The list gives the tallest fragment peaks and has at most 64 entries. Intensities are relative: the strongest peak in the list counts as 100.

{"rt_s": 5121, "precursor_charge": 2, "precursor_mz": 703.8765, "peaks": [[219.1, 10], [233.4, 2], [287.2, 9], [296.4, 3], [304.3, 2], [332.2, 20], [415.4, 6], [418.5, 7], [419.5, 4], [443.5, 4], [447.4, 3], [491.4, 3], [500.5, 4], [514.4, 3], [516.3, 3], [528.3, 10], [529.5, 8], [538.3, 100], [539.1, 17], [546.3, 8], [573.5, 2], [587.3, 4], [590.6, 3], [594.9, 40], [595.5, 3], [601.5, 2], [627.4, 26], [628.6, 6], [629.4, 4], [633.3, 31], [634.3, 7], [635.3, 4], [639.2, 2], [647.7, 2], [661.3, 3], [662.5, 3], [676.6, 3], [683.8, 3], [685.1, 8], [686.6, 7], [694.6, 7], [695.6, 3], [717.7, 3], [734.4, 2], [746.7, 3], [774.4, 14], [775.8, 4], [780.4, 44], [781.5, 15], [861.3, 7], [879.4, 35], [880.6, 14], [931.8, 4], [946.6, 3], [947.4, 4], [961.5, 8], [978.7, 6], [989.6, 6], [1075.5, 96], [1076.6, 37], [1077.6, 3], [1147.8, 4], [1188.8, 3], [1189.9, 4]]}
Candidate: FALPVVFSQNER
Assignment confidence: near certain
Calculated monoisotopic mass: 1405.7354 Da
Share of listed intensity explained: 74%
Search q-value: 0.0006
Protein match: Porin (MXAN_3553, Q1D6H7)
Residues: 99-110
Organism: Myxococcus xanthus
Neutral mass: 1405.738 Da
Termini: one end was not made by the enzyme
Residues the ladder does not order: F1-A2, P4-V5, N10-R12
Labelled peaks: 538.3 y9^2, 1075.5 y9, 780.4 y6, 594.9 y10^2, 1076.6 y9+i, 879.4 y7, 633.3 y5, 627.4 b6, 332.2 b3, 781.5 y6+i, 880.6 y7+i, 774.4 b7, 528.3 b5, 219.1 b2, 287.2 y2-17, 961.5 y8-17 or a9, 546.3 y4, 634.3 y5+i, 989.6 b9

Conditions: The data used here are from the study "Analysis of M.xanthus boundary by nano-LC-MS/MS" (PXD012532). Organism of origin: Myxococcus xanthus DK 1622. Colony cells at interaction zone scraped from CTT agar, sonicated in PBS, reduced/alkylated, filter desalted, trypsin in-solution digest, ZipTip C18; nano-LC C18 (Reprosil) 120 min gradient, LTQ Orbitrap Velos Pro, DDA top10 CID. Peptides were produced with trypsin as the protease. Instrument used: LTQ Orbitrap Velos. Fragmentation used: CID. Low-resolution MS/MS; allow 0.5 m/z on fragment masses.